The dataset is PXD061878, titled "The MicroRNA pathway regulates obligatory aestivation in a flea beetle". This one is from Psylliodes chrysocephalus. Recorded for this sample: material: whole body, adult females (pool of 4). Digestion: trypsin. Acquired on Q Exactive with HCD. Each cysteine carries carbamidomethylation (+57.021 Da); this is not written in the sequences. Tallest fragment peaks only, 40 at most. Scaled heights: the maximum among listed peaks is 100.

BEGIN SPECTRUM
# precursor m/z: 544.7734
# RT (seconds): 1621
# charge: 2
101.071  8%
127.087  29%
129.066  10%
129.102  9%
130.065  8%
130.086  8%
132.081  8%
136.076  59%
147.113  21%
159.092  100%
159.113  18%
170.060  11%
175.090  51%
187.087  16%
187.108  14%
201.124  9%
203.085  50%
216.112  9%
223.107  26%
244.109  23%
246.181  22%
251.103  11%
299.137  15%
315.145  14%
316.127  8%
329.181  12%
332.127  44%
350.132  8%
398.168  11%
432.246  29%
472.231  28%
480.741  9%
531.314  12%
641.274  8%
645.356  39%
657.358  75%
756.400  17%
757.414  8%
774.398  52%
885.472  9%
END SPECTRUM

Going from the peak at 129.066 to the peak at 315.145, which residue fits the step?
Between the peaks lies a gap of 186.079, matching tryptophan (W), for which the residue mass is 186.079.

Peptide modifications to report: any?
None.

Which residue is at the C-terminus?
K (lysine).

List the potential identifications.
AGWENVGEVK - 0.99

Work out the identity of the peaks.
m/z 159.092: imm(W)
m/z 774.398: y(7)+
m/z 645.356: y(6)+
m/z 432.246: y(4)+
m/z 472.231: y(8)-NH3++
m/z 244.109: internal GW
m/z 246.181: y(2)+
m/z 147.113: y(1)+
m/z 315.145: b(3)+
m/z 531.314: y(5)+
m/z 129.066: b(2)+
m/z 216.112: internal GW-CO
m/z 129.102: y(1)-H2O+
m/z 480.741: y(8)++
m/z 130.086: y(1)-NH3+
m/z 101.071: a(2)+
m/z 316.127: internal WE

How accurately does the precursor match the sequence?
Taking 544.7722 as the calculated m/z, the error equals +2.2 ppm.

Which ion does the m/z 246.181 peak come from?
m/z 246.181 is identified as y(2)+, representing the last 2 residues (VK), charge 1+.

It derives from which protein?
non-specific serine/threonine protein kinase (PSYICH_LOCUS4557, A0A9P0CR31), residues 2109 to 2118.

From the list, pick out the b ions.
b2 and b3.